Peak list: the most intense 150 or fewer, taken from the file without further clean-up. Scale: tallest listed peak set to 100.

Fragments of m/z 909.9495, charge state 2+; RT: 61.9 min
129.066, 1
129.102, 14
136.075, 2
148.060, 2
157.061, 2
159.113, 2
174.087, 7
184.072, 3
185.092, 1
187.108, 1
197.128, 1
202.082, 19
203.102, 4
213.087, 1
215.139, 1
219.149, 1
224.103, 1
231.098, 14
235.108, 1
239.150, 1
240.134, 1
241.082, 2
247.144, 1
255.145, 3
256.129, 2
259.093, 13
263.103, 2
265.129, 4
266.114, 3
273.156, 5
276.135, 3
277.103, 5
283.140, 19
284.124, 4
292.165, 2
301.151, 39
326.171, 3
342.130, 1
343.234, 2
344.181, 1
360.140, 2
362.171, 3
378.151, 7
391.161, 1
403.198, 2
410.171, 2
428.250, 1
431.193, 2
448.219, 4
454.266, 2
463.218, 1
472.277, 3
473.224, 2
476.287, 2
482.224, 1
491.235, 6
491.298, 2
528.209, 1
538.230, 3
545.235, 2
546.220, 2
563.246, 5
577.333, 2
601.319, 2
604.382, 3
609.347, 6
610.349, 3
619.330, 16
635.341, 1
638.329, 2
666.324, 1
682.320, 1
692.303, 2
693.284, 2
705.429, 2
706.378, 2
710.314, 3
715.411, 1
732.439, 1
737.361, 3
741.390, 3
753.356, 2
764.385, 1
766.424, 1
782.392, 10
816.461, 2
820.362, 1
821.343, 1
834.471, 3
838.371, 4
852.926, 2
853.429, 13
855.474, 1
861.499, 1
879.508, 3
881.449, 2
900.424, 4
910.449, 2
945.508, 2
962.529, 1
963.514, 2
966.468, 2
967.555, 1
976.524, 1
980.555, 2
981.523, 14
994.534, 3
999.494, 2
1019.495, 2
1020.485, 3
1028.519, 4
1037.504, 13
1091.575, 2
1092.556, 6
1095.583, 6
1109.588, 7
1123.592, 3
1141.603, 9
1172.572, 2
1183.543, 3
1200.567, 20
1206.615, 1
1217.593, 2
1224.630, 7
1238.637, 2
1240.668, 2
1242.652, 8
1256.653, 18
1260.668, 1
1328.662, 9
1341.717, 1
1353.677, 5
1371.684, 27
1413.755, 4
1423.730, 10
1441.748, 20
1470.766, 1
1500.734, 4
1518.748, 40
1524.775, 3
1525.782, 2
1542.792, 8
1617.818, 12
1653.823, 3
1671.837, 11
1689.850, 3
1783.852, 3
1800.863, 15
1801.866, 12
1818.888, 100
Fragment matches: 148.060 (y1 +E); 277.103 (y2 +E); 378.151 (y3 +T); 491.235 (y4 +L); 619.330 (y5 +K); 782.392 (y6 +Y); 853.429 (y7 +A); 981.523 (y8 +K); 1109.588 (y9 +Q); 1256.653 (y10 +F); 1371.684 (y11 +D); 1518.748 (y12 +F); 1617.818 (y13 +V); 852.926 (y14++ +S); 202.082 (b2 +NS); 301.151 (b3 +V); 448.219 (b4 +F); 563.246 (b5 +D); 710.314 (b6 +F); 838.371 (b7 +Q); 966.468 (b8 +K); 1037.504 (b9 +A); 1200.567 (b10 +Y); 1328.662 (b11 +K); 1441.748 (b12 +L); 1542.792 (b13 +T); 1671.837 (b14 +E); 259.093 (y2-H2O); 360.140 (y3-H2O); 473.224 (y4-H2O); 601.319 (y5-H2O); 764.385 (y6-H2O); 963.514 (y8-H2O); 1091.575 (y9-H2O); 1092.556 (y9-NH3); 1238.637 (y10-H2O); 1353.677 (y11-H2O); 1500.734 (y12-H2O); 184.072 (b2-H2O); 283.140 (b3-H2O); 284.124 (b3-NH3); 431.193 (b4-NH3); 545.235 (b5-H2O); 546.220 (b5-NH3); 692.303 (b6-H2O); 693.284 (b6-NH3); 820.362 (b7-H2O); 821.343 (b7-NH3); 1019.495 (b9-H2O); 1020.485 (b9-NH3); 1183.543 (b10-NH3); 1423.730 (b12-H2O); 1524.775 (b13-H2O); 1653.823 (b14-H2O); 174.087 (a2); 273.156 (a3); 682.320 (a6); 1172.572 (a10); 1413.755 (a12); 1818.888 (p); 159.113 (internal SV-CO); 187.108 (internal SV); 197.128 (internal LT-H2O); 203.102 (internal TE-CO); 213.087 (internal TE-H2O); 215.139 (internal LT); 219.149 (internal VF-CO); 231.098 (internal TE); 235.108 (internal AY); 247.144 (internal VF); 263.103 (internal FD); 276.135 (internal FQ); 292.165 (internal YK); 326.171 (internal LTE-H2O); 343.234 (internal KLT); 344.181 (internal LTE); 362.171 (internal VFD); 391.161 (internal DFQ); 410.171 (internal FDF); 472.277 (internal KLTE); 476.287 (internal AYKL); 491.298 (internal KAYK); 538.230 (internal FDFQ); 136.075 (Imm-Y); 1525.782 (b13-H2O M+1)
Possible sequences:
* NSVFDFQKAYKLTEE, 99%
Mods: none; Molecular formula: C83H123N19O27; Monoisotopic mass: 1817.8836 Da; Intensity explained: 77%; Bonds covered: 14 of 14; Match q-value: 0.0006; Observed mass: 1817.884 Da; Order not fixed by the main ion series: none

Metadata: Species listed for the study: Homo sapiens and Human immunodeficiency virus 1. Sample details: strain: CD4.221-C*12:02; material: B lymphoblastoid cells; treatment: HIV-1 NL4-3 PolV472A infection; genotype: virus Pol V472A mutant; time: 3 days post infection; extract: HLA class I peptides (W6/32 immunoprecipitation); fraction: even fraction pool. The peptides were not produced by a protease digestion step. Measurements were performed with Q Exactive HF as the instrument.